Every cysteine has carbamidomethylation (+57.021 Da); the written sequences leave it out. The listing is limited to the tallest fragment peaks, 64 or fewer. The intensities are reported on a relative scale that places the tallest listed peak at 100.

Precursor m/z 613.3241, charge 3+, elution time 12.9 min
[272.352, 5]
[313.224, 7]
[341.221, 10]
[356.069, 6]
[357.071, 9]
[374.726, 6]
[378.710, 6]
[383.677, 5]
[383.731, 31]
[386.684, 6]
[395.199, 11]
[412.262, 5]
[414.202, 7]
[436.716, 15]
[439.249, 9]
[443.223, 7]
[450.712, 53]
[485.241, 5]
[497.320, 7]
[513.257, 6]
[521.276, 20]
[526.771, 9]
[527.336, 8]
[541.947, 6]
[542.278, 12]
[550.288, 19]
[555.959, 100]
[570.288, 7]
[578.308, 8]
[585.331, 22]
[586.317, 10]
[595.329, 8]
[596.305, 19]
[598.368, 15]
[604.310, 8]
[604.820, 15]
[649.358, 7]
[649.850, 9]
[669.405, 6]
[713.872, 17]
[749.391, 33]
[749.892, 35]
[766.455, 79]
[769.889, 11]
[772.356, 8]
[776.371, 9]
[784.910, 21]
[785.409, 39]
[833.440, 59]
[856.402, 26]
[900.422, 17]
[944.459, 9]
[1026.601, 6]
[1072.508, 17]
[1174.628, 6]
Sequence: unassigned
Neutral mass: 1836.950 Da

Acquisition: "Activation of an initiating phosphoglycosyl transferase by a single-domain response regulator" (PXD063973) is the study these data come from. Sample origin: Myxococcus xanthus DK 1622. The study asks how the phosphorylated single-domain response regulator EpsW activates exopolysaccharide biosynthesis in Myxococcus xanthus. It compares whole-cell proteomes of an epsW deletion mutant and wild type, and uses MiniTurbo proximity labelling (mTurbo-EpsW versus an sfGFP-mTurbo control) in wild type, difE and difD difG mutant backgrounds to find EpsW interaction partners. Peptides were produced with trypsin as the protease. Measured on Orbitrap Exploris 480 (HCD).